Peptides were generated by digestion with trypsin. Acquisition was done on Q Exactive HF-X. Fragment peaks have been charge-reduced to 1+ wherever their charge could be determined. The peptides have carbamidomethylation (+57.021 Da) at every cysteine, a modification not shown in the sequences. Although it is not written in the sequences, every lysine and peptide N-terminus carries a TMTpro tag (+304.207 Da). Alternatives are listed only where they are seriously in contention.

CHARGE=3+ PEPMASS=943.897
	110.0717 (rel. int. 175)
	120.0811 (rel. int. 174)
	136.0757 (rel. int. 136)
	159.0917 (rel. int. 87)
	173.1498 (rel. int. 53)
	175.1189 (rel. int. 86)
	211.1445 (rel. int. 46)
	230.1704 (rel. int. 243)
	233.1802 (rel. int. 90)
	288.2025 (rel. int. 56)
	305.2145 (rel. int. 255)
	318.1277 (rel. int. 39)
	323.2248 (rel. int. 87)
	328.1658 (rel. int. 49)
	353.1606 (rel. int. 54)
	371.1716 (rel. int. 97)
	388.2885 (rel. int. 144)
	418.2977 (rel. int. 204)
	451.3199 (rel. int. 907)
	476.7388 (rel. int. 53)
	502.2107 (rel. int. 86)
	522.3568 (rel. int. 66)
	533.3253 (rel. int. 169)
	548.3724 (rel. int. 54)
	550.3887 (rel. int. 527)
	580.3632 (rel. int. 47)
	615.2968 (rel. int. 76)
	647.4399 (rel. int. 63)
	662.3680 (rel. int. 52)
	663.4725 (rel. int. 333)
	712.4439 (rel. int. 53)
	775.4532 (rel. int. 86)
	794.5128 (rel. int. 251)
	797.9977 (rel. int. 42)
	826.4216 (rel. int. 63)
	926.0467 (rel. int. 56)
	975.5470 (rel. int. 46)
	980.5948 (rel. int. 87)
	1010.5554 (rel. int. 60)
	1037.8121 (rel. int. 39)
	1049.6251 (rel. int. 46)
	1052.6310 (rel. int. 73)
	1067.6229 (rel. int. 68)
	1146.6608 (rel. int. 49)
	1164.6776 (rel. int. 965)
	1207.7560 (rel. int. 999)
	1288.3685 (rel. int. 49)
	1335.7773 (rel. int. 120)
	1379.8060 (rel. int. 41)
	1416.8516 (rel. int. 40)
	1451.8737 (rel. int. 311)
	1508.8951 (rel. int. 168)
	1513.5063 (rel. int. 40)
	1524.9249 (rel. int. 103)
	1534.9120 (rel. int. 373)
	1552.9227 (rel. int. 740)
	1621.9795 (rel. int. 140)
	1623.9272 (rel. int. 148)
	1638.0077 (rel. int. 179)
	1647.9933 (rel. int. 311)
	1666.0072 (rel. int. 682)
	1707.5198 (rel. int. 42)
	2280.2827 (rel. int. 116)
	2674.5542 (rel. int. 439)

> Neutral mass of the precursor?
Evaluating 3 × (m/z − 1.00728) gives 2828.669 Da.

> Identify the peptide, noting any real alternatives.
LDELKPFTIPSWMIVK (99%)

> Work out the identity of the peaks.
b5 = 1207.7560 | y7 = 1164.6776 | y1 = 451.3199 | b8 = 1552.9227 | b9 = 1666.0072 | y2 = 550.3887 | b8-H2O = 1534.9120 | y3 = 663.4725 | b7 = 1451.8737 | b9-H2O = 1647.9933 | whole tag = 305.2145 | y4 = 794.5128 | b1 = 418.2977 | a9 = 1638.0077 | immonium F = 120.0811 | b2 = 533.3253 | b14 = 2280.2827 | a8 = 1524.9249 | internal PSW = 371.1716 | y5 = 980.5948 | immonium W = 159.0917 | internal PSWM = 502.2107 | b4 = 775.4532 | internal PSWMI = 615.2968 | y6 = 1067.6229 | internal PSW-H2O = 353.1606 | b3 = 662.3680 | y7-H2O = 1146.6608 | internal IP = 211.1445 | internal WM = 318.1277

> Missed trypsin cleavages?
Missed sites: 0.

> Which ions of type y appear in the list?
y1, y2, y3, y4, y5, y6 and y7.

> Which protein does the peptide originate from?
Deoxynucleotidyltransferase terminal-interacting protein 1 (DNTTIP1, A0A9F2REJ2), residues 301 to 316.